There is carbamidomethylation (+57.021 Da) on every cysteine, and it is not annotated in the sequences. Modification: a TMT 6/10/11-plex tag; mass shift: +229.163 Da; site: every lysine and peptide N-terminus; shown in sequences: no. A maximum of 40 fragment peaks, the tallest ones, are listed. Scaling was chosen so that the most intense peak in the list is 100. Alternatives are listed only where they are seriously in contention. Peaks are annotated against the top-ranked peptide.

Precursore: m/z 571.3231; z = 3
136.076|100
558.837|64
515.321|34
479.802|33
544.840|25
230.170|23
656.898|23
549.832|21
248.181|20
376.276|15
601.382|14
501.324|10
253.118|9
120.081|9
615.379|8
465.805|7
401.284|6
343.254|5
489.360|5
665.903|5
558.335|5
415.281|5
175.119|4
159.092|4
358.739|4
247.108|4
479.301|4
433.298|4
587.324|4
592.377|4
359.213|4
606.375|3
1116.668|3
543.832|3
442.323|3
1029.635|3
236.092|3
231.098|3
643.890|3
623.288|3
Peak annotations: 136.076 [Y immonium], 230.170 [tag ion], 231.098 [int(TE)], 253.118 [y2], 358.739 [b2²⁺], 359.213 [b1], 415.281 [b3²⁺], 479.802 [b4²⁺], 515.321 [b5²⁺], 549.832 [b6-H2O²⁺], 558.837 [b6²⁺], 606.375 [b7-H2O²⁺], 615.379 [b7²⁺], 656.898 [b8-H2O²⁺], 665.903 [b8²⁺], 1029.635 [b5], 1116.668 [b6]
Best candidate: EKLEASITEYA, 99%
Elemental formula: C71[13C]8H128N14[15N]2O25 | Precursor mass error: +1.7 ppm | Cleavages seen: 9 of 10 | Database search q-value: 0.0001 | Source protein: Thioredoxin (Txn, P10639) | Organism: Mus musculus

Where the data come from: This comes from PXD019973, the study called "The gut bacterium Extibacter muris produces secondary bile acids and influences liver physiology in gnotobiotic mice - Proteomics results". This sample is of Mus musculus origin. The sample: material: liver. Digestion protease: trypsin. Data were collected on Q Exactive HF.